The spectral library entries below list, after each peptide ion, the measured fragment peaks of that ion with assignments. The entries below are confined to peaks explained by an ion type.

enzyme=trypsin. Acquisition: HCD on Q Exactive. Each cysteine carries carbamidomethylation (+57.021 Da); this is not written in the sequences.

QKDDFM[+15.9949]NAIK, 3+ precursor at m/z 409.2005
101.071   10% = a1+; 120.081   99% = b2-H2O++; 129.103   100% = y1-H2O+; 130.087   62% = y1-NH3+
147.113   81% = y1+; 158.093   12% = internal-NA-CO; 166.123   38% = y3++; 186.087   17% = internal-NA
235.108   7% = b4-H2O++; 240.134   22% = b2-NH3+; 260.198   25% = y2+; 262.085   7% = internal-M[+15.9949]N
299.172   16% = internal-NAI; 331.234   17% = y3+; 333.123   11% = internal-M[+15.9949]NA; 355.164   17% = b3-NH3+
428.250   10% = y4-NH3+; 445.277   37% = y4+; 469.206   9% = b4-H2O+; 470.189   42% = b4-NH3+
528.314   11% = y5-CH4SO+; 592.311   16% = y5+; 617.251   19% = b5-NH3+
Confidence in the match: 0.99

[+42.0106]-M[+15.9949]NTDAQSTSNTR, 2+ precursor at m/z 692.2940
162.058   10% = a1+; 175.119   11% = y1+; 188.103   20% = internal-NT-CO; 190.053   100% = b1+
198.087   8% = internal-NT-H2O; 216.098   32% = internal-NT; 240.099   6% = b2-CH4SO+; 276.167   8% = y2+
304.096   16% = b2+; 313.115   12% = internal-NTD-H2O; 331.126   20% = internal-NTD; 341.146   5% = b3-CH4SO+
387.133   6% = b3-H2O+; 390.210   8% = y3+; 402.162   9% = internal-NTDA; 405.144   14% = b3+
456.174   4% = b4-CH4SO+; 477.242   24% = y4+; 502.159   11% = b4-H2O+; 503.143   7% = b4-NH3+
520.172   10% = b4+; 573.198   5% = b5-H2O+; 578.290   28% = y5+; 588.765   4% = y11-H2O++
591.209   5% = b5+; 647.309   4% = y6-H2O+; 665.322   83% = y6+; 775.367   6% = y7-H2O+
776.355   11% = y7-NH3+; 793.379   56% = y7+; 846.405   4% = y8-H2O+; 847.398   8% = y8-NH3+
864.417   70% = y8+; 961.428   4% = y9-H2O+; 962.419   8% = y9-NH3+; 979.443   79% = y9+
1062.475   4% = y10-H2O+; 1080.492   24% = y10+; 1176.526   9% = y11-H2O+; 1177.513   17% = y11-NH3+
1194.534   45% = y11+
Confidence in the match: 0.99

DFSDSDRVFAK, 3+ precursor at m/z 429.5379
120.081   79% = F immonium; 129.102   39% = y1-H2O+; 130.087   27% = y1-NH3+; 147.113   30% = y1+
175.071   4% = internal-SD-CO; 200.140   5% = y2-H2O+; 201.123   4% = y2-NH3+; 203.066   8% = internal-SD
218.151   12% = y2+; 235.108   100% = a2+; 245.092   5% = b2-H2O+; 263.102   6% = b2+
365.220   6% = y3+; 411.727   20% = y7++; 412.165   16% = b7++; 469.241   11% = y8++
512.757   38% = y9++; 822.444   12% = y7+; 937.475   5% = y8+
Confidence in the match: 0.99